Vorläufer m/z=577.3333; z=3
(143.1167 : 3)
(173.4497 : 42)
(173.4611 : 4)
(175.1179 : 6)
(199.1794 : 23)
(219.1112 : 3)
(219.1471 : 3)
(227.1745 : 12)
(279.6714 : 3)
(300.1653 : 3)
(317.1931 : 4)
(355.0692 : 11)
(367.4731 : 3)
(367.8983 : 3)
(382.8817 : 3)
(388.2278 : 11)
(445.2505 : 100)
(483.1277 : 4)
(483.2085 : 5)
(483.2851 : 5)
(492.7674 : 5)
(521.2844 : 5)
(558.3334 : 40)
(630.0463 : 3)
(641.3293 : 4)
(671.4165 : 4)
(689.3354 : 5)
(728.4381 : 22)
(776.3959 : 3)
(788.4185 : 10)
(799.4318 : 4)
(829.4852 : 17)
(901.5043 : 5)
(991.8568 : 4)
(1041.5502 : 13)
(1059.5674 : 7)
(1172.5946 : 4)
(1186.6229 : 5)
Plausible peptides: {"ILFAVDELTGLIGAAAR": "99%"}
Formula: C79H132N20O23; Monoisotopic mass: 1728.9774 Da; Share of listed intensity explained: 69%; Source protein: Hydrolase (WMQ36_18880, A0ABV1DB84); Residues the ladder does not order: F3-E7
Marked peaks: y1 (175.1179), y3 (317.1931), y4 (388.2278), y5 (445.2505), y6 (558.3334), y6++ (279.6714), y7 (671.4165), y8 (728.4381), y9 (829.4852), b2 (227.1745), b7 (788.4185), b8 (901.5043), b10 (1059.5674), y3-NH3 (300.1653), b10-H2O (1041.5502), a2 (199.1794), int. FA (219.1112)

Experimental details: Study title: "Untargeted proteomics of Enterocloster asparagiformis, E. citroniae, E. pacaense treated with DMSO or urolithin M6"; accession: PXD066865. Anaerobic cultures treated 4 h with 50 µM urolithin M6 or DMSO; cells pelleted, PBS-washed, sonicated in Tris/NaCl lysis buffer with protease inhibitors; soluble proteins analysed by untargeted LC-MS/MS on an Orbitrap Fusion. The sample: material: cell lysate; treatment: vehicle (DMSO); time: 4 h. The sample was digested using trypsin. The instrument was Orbitrap Fusion.